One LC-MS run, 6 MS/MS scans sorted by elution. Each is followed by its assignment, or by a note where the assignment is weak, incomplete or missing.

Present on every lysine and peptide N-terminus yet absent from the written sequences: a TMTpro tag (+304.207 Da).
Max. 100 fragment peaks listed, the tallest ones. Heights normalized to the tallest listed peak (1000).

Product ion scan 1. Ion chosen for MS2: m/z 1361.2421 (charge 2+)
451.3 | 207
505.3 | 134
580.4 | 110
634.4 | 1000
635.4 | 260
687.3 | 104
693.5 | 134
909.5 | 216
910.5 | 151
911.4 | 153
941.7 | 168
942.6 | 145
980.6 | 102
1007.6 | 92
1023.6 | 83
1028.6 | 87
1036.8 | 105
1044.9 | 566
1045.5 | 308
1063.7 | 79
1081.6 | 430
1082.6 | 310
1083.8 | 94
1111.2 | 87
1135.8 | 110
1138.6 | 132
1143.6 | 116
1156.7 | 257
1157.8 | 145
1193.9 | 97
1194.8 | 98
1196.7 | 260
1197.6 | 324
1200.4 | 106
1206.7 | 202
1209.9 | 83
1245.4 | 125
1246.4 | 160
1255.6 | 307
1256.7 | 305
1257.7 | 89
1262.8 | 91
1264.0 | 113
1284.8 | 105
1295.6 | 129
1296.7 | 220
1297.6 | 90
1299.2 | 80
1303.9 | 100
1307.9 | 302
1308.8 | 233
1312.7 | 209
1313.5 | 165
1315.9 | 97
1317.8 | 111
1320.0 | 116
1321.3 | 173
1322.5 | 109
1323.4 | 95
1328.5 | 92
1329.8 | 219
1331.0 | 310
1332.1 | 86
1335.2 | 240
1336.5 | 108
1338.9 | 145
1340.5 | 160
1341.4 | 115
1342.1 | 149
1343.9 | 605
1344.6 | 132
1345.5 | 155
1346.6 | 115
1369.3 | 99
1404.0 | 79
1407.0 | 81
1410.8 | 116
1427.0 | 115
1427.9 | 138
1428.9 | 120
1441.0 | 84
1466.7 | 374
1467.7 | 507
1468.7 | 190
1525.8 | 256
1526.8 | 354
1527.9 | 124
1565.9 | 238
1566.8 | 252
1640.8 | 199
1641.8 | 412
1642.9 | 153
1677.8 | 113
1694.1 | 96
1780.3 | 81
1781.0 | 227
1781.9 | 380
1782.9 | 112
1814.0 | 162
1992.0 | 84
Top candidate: TVEPPISQVGNVDTASELEK
Assignment confidence: secure
Theoretical neutral mass: 2720.4729 Da
Mass error: -1.2 ppm
Species: Homo sapiens
Labelled peaks: 451.3 y1; 505.3 b2; 580.4 y2; 634.4 b3; 635.4 b3 M+1; 693.5 y3; 909.5 y5; 910.5 y5 M+1; 941.7 b6; 980.6 y6; 1028.6 b7; 1044.9 y17++; 1063.7 y7-H2O; 1081.6 y7; 1082.6 y7 M+1; 1156.7 b8; 1157.8 b8 M+1; 1196.7 y8; 1255.6 b9; 1256.7 b9 M+1; 1284.8 a10; 1312.7 b10; 1466.7 y11; 1525.8 b12; 1565.9 y12; 1566.8 y12 M+1; 1640.8 b13; 1781.0 y14

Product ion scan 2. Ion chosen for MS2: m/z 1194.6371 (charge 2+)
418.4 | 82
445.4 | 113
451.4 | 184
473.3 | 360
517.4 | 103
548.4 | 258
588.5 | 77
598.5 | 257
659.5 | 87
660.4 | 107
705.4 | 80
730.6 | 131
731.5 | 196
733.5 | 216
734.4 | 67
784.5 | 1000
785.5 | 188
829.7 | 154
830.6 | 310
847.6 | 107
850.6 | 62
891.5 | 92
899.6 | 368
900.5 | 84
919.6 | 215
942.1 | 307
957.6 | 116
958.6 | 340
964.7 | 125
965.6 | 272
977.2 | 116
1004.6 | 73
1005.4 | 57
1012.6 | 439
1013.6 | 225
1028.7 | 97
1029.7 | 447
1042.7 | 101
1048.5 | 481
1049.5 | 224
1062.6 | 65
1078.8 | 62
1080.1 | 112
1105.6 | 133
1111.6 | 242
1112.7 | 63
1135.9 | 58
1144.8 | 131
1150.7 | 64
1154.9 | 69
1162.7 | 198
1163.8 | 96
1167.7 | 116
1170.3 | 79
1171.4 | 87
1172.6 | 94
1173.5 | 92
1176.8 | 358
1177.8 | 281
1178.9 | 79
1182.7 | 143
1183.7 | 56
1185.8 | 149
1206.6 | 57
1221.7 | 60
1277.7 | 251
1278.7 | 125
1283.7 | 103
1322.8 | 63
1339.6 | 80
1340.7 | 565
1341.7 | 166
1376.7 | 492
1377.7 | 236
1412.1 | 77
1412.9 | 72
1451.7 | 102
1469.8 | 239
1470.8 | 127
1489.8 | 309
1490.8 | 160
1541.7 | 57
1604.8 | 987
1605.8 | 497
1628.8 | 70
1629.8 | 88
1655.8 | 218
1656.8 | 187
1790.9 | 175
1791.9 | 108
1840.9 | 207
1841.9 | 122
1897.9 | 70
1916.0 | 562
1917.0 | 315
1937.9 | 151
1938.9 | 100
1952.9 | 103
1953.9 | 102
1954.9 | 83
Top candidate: SLLNDVQFGQFGDDPK
Assignment confidence: favoured
Labelled peaks: 451.4 y1; 548.4 y2; 847.6 b5; 1150.7 y8-NH3; 1167.7 y8; 1185.8 precursor-H2O++; 1221.7 b8; 1541.7 y11; 1840.9 b14; 1841.9 b14 M+1; 1937.9 b15; 1938.9 b15 M+1

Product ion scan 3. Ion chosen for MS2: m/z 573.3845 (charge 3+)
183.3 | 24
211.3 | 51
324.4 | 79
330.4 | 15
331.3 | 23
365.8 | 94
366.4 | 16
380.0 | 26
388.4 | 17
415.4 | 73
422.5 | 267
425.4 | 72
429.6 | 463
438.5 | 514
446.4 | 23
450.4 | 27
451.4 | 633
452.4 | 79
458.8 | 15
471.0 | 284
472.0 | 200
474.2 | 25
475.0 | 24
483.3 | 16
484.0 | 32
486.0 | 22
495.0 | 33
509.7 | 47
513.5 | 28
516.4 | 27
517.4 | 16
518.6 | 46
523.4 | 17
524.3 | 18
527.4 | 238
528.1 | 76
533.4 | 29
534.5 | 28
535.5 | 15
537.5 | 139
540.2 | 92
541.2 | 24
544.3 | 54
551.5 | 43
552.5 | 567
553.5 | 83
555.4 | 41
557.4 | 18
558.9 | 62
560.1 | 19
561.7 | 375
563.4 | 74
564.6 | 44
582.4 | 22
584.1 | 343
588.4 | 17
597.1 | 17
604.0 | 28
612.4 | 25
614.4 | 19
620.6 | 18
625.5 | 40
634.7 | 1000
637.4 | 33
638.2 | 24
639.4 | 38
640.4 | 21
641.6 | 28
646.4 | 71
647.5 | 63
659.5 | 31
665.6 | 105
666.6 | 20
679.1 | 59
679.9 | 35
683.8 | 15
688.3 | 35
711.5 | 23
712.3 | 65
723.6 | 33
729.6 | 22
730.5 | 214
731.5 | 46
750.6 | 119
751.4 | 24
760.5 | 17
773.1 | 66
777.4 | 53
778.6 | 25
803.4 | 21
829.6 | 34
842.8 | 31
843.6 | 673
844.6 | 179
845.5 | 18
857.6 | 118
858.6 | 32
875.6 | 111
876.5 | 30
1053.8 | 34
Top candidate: LLGAALPLLTK
Assignment confidence: secure
Theoretical neutral mass: 1717.1363 Da
Mass error: -2.7 ppm
Species: Homo sapiens
Labelled peaks: 365.8 b5++; 422.5 b6++; 429.6 y5-H2O++; 438.5 y5++; 451.4 y1; 452.4 y1 M+1; 471.0 b7++; 495.0 y6++; 527.4 b8++; 552.5 y2; 553.5 y2 M+1; 584.1 b9++; 588.4 b3; 634.7 b10++; 659.5 b4; 665.6 y3; 666.6 y3 M+1; 730.5 b5; 731.5 b5 M+1; 843.6 b6; 844.6 b6 M+1; 857.6 y5-H2O; 875.6 y5; 876.5 y5 M+1; 1053.8 b8

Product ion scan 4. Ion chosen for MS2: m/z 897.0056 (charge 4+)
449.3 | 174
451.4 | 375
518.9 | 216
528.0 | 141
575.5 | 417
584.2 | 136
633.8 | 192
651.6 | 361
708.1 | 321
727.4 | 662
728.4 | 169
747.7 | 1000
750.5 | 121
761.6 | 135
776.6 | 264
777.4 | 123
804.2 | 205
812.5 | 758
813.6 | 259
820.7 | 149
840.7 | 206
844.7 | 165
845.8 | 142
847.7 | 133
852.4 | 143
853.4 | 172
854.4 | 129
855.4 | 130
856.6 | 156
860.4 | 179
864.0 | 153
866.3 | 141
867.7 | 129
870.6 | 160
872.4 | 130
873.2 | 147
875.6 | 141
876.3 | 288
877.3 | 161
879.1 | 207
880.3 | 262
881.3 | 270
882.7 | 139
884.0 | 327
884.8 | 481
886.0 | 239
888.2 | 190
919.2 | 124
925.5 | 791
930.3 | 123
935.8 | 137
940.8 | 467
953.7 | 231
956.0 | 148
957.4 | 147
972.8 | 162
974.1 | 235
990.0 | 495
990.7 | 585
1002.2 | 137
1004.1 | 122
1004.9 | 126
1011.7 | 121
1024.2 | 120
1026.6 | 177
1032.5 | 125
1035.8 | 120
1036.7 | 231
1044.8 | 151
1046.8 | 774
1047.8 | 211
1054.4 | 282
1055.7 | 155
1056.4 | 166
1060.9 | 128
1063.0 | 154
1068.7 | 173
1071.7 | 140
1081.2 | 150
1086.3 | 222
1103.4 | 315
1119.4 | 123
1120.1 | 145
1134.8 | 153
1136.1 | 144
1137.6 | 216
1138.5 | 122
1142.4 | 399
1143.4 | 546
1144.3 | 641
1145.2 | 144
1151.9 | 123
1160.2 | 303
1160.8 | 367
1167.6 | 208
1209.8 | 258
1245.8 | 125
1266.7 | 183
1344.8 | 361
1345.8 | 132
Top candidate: DSGYPETLVNLIVLSQHLGKPPEVTNR
Assignment confidence: secure
Theoretical neutral mass: 3583.9859 Da
Mass error: +2.1 ppm
Species: Homo sapiens
Labelled peaks: 651.6 y9++; 708.1 y10++; 727.4 b4; 728.4 b4 M+1; 812.5 y7; 813.6 y7 M+1; 884.0 y13++; 925.5 b20+++ or a6; 940.8 y14++; 990.0 y15++ or b22+++; 1046.8 y16++; 1086.3 b17++; 1103.4 y17++; 1160.2 y18++; 1167.6 b8; 1209.8 y19++; 1266.7 b9

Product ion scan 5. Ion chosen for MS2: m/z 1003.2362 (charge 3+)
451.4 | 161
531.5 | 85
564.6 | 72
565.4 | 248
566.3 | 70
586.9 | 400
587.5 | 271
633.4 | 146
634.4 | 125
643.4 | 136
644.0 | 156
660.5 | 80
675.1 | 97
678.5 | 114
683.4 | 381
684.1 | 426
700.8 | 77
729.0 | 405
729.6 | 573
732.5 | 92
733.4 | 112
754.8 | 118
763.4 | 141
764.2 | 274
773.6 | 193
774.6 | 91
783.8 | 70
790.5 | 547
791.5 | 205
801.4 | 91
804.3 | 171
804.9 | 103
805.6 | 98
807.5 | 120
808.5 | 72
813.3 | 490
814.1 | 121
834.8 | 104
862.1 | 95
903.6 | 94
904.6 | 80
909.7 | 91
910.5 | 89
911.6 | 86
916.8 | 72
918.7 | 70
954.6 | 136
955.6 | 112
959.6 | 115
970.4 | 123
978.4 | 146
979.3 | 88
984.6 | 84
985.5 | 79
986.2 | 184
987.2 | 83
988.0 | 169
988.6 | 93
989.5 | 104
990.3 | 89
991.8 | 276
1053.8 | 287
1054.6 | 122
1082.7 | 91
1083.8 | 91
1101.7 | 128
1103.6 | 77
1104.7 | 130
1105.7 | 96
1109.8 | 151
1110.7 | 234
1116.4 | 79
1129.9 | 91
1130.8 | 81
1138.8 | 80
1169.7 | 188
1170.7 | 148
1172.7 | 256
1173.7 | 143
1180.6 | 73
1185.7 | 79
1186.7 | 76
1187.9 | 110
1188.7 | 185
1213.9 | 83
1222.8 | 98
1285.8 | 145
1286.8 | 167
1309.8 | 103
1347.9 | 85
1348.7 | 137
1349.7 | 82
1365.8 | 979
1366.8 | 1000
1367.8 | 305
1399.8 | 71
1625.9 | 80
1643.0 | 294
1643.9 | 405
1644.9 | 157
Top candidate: LIEIGENVLNGSVPVSQFEINK
Assignment confidence: secure
Theoretical neutral mass: 3006.6887 Da
Mass error: -0.6 ppm
Species: Homo sapiens
Labelled peaks: 451.4 y1; 531.5 b2; 565.4 y2; 566.3 y2 M+1; 586.9 b8++; 678.5 y3; 683.4 y9++; 729.0 b11++; 773.6 b4; 774.6 b4 M+1; 790.5 y4-NH3; 791.5 y4-NH3 M+1; 804.9 y12++; 807.5 y4; 808.5 y4 M+1; 813.3 b13-H2O++; 862.1 y13++; 918.7 y14++; 954.6 y5; 959.6 b6; 1082.7 y6; 1169.7 y7; 1170.7 y7 M+1; 1172.7 b8; 1173.7 b8 M+1; 1285.8 b9; 1365.8 y9; 1366.8 y9 M+1; 1399.8 b10; 1643.0 b13

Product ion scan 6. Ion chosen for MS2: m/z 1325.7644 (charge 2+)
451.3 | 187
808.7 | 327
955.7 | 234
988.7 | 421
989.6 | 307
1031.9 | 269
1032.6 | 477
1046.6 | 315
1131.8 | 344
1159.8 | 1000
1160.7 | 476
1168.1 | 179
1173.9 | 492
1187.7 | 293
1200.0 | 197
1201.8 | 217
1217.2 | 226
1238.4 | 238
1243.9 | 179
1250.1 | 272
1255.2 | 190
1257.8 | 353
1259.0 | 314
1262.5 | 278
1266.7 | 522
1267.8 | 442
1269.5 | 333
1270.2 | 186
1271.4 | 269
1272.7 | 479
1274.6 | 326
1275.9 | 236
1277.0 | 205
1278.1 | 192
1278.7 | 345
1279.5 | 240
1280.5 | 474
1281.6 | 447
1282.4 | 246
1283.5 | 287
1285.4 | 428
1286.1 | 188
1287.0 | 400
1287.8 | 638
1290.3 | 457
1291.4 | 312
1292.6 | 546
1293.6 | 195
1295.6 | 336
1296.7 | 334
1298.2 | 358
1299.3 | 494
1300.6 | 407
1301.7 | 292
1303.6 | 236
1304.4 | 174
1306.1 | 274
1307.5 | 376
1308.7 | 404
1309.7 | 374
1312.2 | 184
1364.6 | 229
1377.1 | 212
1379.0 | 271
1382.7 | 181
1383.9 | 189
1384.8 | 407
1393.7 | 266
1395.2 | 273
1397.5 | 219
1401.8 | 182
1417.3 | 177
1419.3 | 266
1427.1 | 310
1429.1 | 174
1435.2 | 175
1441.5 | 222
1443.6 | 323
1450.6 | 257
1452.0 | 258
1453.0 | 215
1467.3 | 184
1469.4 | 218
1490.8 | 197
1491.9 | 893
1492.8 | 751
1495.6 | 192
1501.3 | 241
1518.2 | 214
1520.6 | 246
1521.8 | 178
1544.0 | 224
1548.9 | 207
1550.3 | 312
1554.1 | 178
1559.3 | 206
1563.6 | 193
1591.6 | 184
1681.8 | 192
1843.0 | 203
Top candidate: ALLTTNQLPQPDVFPLFK
Assignment confidence: probable
Theoretical neutral mass: 2649.5391 Da
Mass error: -9.4 ppm
Species: Homo sapiens
Labelled peaks: 451.3 y1; 808.7 y4; 955.7 y5; 1046.6 b7; 1159.8 b8; 1160.7 b8 M+1; 1266.7 y8; 1267.8 y8 M+1; 1384.8 b10; 1491.9 y10; 1492.8 y10 M+1; 1843.0 b14

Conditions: The material is from Homo sapiens. HEK293T cells were subjected to Torin1 treatment or withdrawal of single amino acids, and newly synthesized proteins were labelled with azidohomoalanine, enriched on streptavidin and quantified by TMTpro 16plex. Sample details: strain: HEK293T; material: cultured cells; extract: AHA-labelled newly synthesized proteins, streptavidin enrichment. Digest: trypsin. Which instrument and fragmentation? Orbitrap Fusion Lumos and CID. Fragment masses are of low resolution, good to about 0.5 m/z.